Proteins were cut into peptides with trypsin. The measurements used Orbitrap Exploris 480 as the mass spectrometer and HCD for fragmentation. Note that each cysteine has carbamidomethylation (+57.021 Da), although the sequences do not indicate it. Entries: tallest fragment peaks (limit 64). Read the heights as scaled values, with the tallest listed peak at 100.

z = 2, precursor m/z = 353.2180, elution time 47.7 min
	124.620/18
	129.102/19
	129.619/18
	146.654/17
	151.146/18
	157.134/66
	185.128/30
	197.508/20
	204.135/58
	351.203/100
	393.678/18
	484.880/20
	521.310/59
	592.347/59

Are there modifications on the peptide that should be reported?
Nope.

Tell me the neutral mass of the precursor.
Multiplying (m/z − 1.00728) by 2 gives a neutral mass of 704.421 Da.

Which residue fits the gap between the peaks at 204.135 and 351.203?
Peak-to-peak difference 147.068; matches phenylalanine (F), residue mass 147.068.

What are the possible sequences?
* LAAVFGK	0.98

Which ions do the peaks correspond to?
y1-H2O: 129.102
a2: 157.134
b2: 185.128
y2: 204.135
y3: 351.203
y5: 521.310
y6: 592.347

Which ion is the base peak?
m/z 351.203 is due to y3, that is, the last 3 residues (FGK), charge 1+.

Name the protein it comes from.
WD repeat-containing protein 91 (LOC113505458, A0A7E5WUX1), residues 194 to 200.

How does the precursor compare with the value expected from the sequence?
The calculated m/z equals 353.2183; accordingly, the error equals -0.9 ppm.